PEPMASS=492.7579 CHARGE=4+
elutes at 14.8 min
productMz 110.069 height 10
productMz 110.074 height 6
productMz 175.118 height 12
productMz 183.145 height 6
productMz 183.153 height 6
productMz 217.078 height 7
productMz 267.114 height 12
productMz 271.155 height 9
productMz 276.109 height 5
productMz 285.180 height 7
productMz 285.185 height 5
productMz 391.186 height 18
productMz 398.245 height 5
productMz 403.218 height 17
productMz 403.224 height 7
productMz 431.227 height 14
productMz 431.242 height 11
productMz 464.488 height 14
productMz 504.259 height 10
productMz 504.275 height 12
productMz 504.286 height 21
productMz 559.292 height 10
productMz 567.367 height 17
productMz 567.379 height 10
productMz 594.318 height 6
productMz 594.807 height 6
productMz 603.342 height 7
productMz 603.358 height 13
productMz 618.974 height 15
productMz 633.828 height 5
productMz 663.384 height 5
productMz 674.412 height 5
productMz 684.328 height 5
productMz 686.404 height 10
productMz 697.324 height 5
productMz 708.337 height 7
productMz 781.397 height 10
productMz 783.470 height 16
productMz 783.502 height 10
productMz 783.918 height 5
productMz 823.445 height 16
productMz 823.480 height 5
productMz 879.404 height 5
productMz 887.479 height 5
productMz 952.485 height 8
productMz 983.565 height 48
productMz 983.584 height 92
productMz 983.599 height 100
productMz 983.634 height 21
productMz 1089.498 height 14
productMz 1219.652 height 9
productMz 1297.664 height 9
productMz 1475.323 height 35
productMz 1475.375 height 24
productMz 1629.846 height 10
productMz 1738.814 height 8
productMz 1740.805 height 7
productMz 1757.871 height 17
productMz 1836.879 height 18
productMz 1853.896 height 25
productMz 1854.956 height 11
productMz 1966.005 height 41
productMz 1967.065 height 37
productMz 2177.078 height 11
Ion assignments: y1 (175.118); y3 (391.186); y4 (504.275); y5 (603.342); y10(2+) (633.828); y13 (1629.846); y14 (1757.871); y14(2+) (879.404); y15 (1854.956); y15(3+) (618.974); y15(4+) (464.488); b8 (952.485); y7-CH4SO (823.445); y14-NH3 (1740.805); y15-H2O (1836.879); a2 (183.153); imm(H) (110.069)
Candidates:
1. LPQSYLIHEHM(ox)VITDR 0.98
PTMs: oxidation on M11
Elemental formula: C87H138N24O26S
Share of listed intensity explained: 20%
Bond coverage: 9 of 15
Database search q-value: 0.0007
From protein: Integral membrane protein 2B (ITM2B, Q9Y287)
Measured neutral mass: 1967.002 Da
Order not shown by the fragments: S4-L6, I7-H8, E9-M11, T14-D15

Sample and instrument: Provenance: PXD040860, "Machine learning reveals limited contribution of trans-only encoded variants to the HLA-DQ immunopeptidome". The sample under study is from Homo sapiens. The sample: run type: fraction series; strain: IHW09063; material: HLA-homozygous B lymphoblastoid cells; medium: RPMI with 15% fetal bovine serum and sodium pyruvate; extract: HLA-DQ-bound peptides (SPVL3 antibody affinity eluate); fraction: RP-HPLC fraction 21. Protease digestion: not performed. Which instrument? TripleTOF 5600.